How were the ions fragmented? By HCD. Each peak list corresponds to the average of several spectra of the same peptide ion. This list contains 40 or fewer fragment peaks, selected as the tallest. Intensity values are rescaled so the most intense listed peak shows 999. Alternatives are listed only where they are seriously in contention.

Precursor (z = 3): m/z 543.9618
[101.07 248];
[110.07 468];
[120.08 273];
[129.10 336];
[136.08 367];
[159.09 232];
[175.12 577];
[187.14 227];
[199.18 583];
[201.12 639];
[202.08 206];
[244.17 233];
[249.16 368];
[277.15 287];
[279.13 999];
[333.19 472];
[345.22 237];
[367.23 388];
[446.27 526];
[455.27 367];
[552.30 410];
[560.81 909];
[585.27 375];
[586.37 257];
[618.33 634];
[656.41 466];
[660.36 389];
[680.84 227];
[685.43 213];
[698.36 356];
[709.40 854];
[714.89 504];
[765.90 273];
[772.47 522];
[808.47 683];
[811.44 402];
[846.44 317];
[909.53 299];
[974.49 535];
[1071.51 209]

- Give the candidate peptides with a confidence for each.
  E[-18.0106]GLIDPNHSVQIGIR, 99%

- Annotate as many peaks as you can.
  m/z 101.07: Q immonium
m/z 110.07: H immonium
m/z 175.12: y1+
m/z 345.22: y3+
m/z 455.27: y8++
m/z 552.30: y10-NH3++
m/z 560.81: y10++
m/z 586.37: y5+
m/z 618.33: y11++
m/z 685.43: y6+
m/z 772.47: y7+
m/z 909.53: y8+